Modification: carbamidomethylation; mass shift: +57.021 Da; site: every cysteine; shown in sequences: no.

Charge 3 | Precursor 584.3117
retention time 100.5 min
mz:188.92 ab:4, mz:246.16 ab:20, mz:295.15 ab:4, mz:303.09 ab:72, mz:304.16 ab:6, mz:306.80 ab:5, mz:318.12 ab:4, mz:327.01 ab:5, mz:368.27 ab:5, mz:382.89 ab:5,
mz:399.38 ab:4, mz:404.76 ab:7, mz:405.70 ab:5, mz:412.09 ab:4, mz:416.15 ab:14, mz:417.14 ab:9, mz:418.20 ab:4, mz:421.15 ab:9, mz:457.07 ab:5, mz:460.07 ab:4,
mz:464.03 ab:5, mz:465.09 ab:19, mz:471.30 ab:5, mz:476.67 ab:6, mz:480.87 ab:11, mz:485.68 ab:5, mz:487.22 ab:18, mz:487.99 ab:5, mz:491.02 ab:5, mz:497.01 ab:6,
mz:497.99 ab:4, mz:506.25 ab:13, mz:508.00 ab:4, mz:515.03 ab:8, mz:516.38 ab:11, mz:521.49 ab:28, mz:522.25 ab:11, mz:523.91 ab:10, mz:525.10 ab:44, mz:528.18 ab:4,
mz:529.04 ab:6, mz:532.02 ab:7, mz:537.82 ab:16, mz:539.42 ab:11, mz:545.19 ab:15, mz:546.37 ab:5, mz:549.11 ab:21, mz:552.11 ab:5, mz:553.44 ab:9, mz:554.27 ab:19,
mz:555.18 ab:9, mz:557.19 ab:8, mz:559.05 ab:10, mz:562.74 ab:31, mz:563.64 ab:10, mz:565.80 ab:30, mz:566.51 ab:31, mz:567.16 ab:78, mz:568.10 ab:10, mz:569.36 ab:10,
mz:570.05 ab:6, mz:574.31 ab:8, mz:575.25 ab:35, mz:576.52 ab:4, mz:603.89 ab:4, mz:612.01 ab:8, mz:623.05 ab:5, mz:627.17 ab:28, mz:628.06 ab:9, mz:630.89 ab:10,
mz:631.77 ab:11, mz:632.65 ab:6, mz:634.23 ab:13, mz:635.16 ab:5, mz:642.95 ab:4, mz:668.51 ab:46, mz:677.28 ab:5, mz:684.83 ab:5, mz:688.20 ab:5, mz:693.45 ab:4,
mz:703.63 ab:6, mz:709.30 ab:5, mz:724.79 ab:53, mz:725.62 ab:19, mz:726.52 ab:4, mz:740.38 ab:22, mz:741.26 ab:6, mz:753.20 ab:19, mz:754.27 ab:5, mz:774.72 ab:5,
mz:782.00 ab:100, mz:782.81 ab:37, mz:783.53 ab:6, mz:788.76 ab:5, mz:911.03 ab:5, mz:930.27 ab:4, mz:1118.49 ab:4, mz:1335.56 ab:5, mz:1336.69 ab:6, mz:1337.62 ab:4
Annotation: 246.16 [y2], 303.09 [y3], 416.15 [y4], 487.22 [y5], 634.23 [y6], 506.25 [y9++], 562.74 [y10++], 782.00 [y14++], 188.92 [b2], 528.18 [b5], 627.17 [b6], 740.38 [b7], 421.15 [b8++], 485.68 [b9++], 559.05 [b10++], 1335.56 [b12], 668.51 [b12++], 724.79 [b13++], 753.20 [b14++], 628.06 [b6 M+1], 635.16 [y6 M+1], 741.26 [b7 M+1]
Candidate: GMPLEVITEFFALGAR, confident
Modifications: none
Formula: C81H127N19O22S
Intensity explained: 39%
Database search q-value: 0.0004
Neutral mass: 1749.913 Da

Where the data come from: The peptides come from proteins digested with trypsin. Fragmentation was done with CID. Fragments were measured at unit resolution, so match them within 0.5 m/z.